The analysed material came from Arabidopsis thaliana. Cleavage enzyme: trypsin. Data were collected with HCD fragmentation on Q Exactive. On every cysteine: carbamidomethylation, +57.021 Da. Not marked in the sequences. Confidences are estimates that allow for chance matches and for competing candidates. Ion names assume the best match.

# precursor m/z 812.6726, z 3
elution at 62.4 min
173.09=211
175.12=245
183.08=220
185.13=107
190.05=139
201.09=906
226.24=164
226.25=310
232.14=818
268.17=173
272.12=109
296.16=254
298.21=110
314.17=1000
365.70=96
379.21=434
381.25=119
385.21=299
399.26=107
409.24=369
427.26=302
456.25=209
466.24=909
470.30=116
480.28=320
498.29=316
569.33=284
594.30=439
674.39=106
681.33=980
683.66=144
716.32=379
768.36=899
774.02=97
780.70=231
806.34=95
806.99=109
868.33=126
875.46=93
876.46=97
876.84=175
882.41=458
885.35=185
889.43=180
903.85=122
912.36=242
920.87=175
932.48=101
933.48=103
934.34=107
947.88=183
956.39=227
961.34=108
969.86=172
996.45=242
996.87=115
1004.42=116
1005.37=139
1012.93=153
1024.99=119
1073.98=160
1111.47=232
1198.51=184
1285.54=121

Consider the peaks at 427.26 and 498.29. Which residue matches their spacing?
Observed 71.03, residue mass 71.04, matched to alanine (A).

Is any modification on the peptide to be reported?
Yes. To be listed: phosphorylation on S10.

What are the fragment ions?
y1 at 175.12, y2 at 232.14, y3 at 379.21, y4 at 466.24, y5 at 594.30, y6 at 681.33, y7 at 768.36, y8 at 882.41, y9 at 996.45, y10 at 1111.47, y11 at 1198.51, y12 at 1285.54, y17++ at 934.34, y18++ at 969.86, b2 at 201.09, b3 at 314.17, b4 at 427.26, b5 at 498.29, b6 at 569.33, y17-H3PO4++ at 885.35, y18-H3PO4++ at 920.87, y18-NH3++ at 961.34, y19-H3PO4++ at 956.39, y19-NH3++ at 996.87, y20-H3PO4++ at 1012.93, b2-H2O at 183.08, b3-H2O at 296.16, b4-H2O at 409.24, b5-H2O at 480.28, a2 at 173.09, a4 at 399.26, a5 at 470.30, precursor-NH3+++ at 806.99, internal AI at 185.13, internal AIL at 298.21

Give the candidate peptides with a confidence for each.
EAILAAGNES(ph)DSSDNNSSQSFGR
Est. probability: 0.90
Also possible: EAILAAGNESDS(ph)SDNNSSQSFGR (confidence 0.05)

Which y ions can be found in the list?
y1, y2, y3, y4, y5, y6, y7, y8, y9, y10, y11, y12, y17 and y18.

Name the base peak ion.
For m/z 314.17, the assignment is b3: the first 3 residues (EAI), charge 1+.

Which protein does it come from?
BSD domain-containing protein (At1g03350, A0A178W020), residues 118 to 140; number of other genes with the same peptide: 3.